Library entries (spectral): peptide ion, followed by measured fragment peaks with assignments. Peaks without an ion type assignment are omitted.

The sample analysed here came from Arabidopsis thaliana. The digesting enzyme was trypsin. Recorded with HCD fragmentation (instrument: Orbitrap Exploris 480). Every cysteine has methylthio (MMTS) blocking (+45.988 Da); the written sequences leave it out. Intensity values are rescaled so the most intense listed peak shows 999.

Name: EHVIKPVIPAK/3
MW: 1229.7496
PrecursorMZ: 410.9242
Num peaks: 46
129.103 999 y1-H2O
130.087 271 y1-NH3
141.103 78 internal-PA-CO
147.113 340 y1
158.106 23 y3²⁺
169.098 82 internal-PA
169.134 166 internal-PV-CO
183.150 32 internal-IP-CO
185.165 80 internal-VI-CO
197.129 180 internal-PV
200.140 33 y2-H2O
209.140 39 internal-HV-CO
211.145 29 internal-IP
213.160 24 internal-VI
218.151 139 y2
237.135 46 internal-HV
239.115 45 a2
242.187 51 internal-IK
249.099 495 b2-H2O
267.110 436 b2
282.182 23 internal-IPA
297.193 46 y3-H2O
310.214 81 internal-PVI
312.709 283 y6²⁺
315.204 828 y3
343.704 85 b6-H2O²⁺
348.168 321 b3-H2O
352.710 23 b6²⁺
366.178 432 b3
367.911 102 y10³⁺
376.756 56 y7²⁺
393.238 53 b7-H2O²⁺
402.243 36 b7²⁺
404.922 121 precursor-H2O³⁺
428.288 237 y4
438.309 70 internal-VIKP
449.780 30 b8-H2O²⁺
461.252 99 b4-H2O
479.263 76 b4
482.832 35 y9²⁺
527.356 96 y5
624.410 278 y6
752.506 52 y7
785.470 52 b7-H2O
803.480 28 b7
898.552 31 b8-H2O
Confidence in the match: 0.99

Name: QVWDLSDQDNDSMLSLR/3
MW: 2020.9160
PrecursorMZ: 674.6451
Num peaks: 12
159.092 889 imm W
175.119 354 y1
200.140 812 a2
228.135 446 b2
288.204 385 y2
302.114 338 internal-WD
375.237 794 y3
488.322 999 y4
511.234 326 b4-H2O
529.240 382 b4
619.363 648 y5
706.396 891 y6
Confidence in the match: 0.99

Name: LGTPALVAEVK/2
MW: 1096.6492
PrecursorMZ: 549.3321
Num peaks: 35
129.103 552 y1-H2O
130.087 249 y1-NH3
141.103 185 internal-PA-CO
143.118 87 a2
147.113 578 y1
153.102 137 b2-H2O
159.077 145 internal-GT
169.098 334 internal-PA
171.113 515 b2
181.098 143 internal-TP-H2O
199.108 53 internal-TP
244.166 58 a3
246.182 468 y2
254.151 50 b3-H2O
272.161 183 b3
282.182 227 internal-PAL
300.157 81 internal-VAE
375.224 81 y3
381.250 160 internal-PALV
413.241 98 internal-LVAE
413.757 999 y8²⁺
422.242 50 b5-H2O
446.262 346 y4
452.289 92 internal-PALVA
455.275 393 y9-H2O²⁺
464.283 68 y9²⁺
483.786 353 y10-H2O²⁺
535.326 49 b6-H2O
545.330 366 y5
553.338 49 b6
581.331 279 internal-PALVAE
658.415 645 y6
729.452 680 y7
826.506 988 y8
984.576 235 y10
Confidence in the match: 0.99